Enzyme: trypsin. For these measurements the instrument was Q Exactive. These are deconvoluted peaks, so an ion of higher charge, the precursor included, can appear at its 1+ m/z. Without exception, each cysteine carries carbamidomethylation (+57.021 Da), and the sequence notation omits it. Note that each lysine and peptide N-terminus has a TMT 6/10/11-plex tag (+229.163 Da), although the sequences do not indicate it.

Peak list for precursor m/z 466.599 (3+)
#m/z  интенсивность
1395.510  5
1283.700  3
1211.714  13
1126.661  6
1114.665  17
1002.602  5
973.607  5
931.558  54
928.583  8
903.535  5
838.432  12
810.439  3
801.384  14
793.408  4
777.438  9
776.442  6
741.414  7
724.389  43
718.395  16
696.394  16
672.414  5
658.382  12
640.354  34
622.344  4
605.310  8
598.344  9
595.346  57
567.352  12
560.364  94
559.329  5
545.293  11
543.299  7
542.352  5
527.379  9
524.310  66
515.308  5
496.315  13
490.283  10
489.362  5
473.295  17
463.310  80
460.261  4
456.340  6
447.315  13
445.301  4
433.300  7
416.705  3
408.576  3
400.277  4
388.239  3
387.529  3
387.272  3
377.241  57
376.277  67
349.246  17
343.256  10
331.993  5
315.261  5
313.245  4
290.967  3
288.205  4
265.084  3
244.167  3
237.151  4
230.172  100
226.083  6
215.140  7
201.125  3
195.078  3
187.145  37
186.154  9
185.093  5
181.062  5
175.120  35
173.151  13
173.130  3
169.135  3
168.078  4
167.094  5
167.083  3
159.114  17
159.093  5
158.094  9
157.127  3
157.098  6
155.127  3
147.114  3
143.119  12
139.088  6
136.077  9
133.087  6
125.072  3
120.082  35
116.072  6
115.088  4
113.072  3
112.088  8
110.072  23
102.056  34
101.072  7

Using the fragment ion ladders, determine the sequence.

The precursor's neutral mass is 1396.775 Da, given m/z 466.599 and charge 3+.

y series, C-terminal residue first, counted from water plus a proton (19.018):
y1 376.277: +357.259 = K(+229.16)
y2 463.310: +87.033 = S
y3 560.364: +97.054 = P
Interval from the last y ion to the full peptide (MH+): 837.42 = a stretch of undetermined residues

b-ion ladder, read starting at the N-terminus, from a single proton (1.007):
b1 377.241: +376.234 = F with the terminal +229.16
b2 524.310: +147.069 = F
b3 595.346: +71.036 = A
b4 724.389: +129.043 = E
b5 838.432: +114.043 = N
(MH+ - H2O) less the final b ion: 541.34 = a stretch of undetermined residues

Peptide: FFAENPSK | calculated mass: 1396.776 Da.

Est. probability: 0.99
Labelled peaks:
376.277: y1
463.310: y2
560.364: y3
377.241: b1
524.310: b2
595.346: b3
724.389: b4
838.432: b5
445.301: y2-H2O
542.352: y3-H2O
349.246: a1
496.315: a2
567.352: a3
696.394: a4
810.439: a5
157.098: int. PS-CO
167.083: int. PS-H2O
185.093: int. PS
102.056: E immonium
120.082: F immonium
230.172: whole tag